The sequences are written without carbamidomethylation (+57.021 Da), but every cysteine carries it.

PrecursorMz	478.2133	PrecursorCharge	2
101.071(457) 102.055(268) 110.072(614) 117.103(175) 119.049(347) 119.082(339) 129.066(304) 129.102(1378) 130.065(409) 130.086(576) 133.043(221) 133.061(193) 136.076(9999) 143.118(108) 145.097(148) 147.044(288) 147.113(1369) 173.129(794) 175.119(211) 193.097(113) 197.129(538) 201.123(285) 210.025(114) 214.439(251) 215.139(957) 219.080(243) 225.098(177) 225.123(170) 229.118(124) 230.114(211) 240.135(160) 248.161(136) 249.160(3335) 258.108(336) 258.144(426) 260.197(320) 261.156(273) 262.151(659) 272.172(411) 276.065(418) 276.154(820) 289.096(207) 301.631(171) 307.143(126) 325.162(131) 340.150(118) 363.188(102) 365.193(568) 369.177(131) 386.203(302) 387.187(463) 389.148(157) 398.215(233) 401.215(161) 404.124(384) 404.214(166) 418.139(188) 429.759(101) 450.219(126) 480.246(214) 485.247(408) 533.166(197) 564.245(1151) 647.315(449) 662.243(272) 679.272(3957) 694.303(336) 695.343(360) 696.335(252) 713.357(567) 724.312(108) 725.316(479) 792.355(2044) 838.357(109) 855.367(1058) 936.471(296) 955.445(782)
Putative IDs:
  YLDCQEK 99%
Mods: only the fixed ones; Calculated monoisotopic mass: 954.4117 Da; Error: +0.4 ppm; Intensity explained: 65%; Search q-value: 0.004; Order taken from the database: none
Peak labels: {"101.07": "immonium Q", "102.06": "immonium E", "129.10": "y1-H2O", "130.09": "y1-NH3", "133.04": "immonium C(cam)", "136.08": "immonium Y", "147.11": "y1", "201.12": "int LD-CO", "229.12": "int LD", "230.11": "int QE-CO", "249.16": "a2", "258.11": "int QE", "258.14": "y2-H2O", "276.07": "int DC", "276.15": "y2", "289.10": "int CQ", "386.20": "y3-H2O", "387.19": "y3-NH3", "389.15": "int LDC", "404.12": "int DCQ", "404.21": "y3", "418.14": "int CQE", "533.17": "int DCQE", "564.25": "y4", "662.24": "y5-NH3", "679.27": "y5", "792.36": "y6"}

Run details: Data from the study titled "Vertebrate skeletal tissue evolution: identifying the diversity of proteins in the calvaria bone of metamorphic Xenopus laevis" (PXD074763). Sample source (organism): Xenopus laevis. The sample: material: calvaria bone (frontoparietal); time: stage NF60 (metamorphic tadpole). Digested with trypsin. Recorded on Q Exactive HF-X. Fragment m/z values are singly charged equivalents where a charge could be assigned, and as recorded otherwise.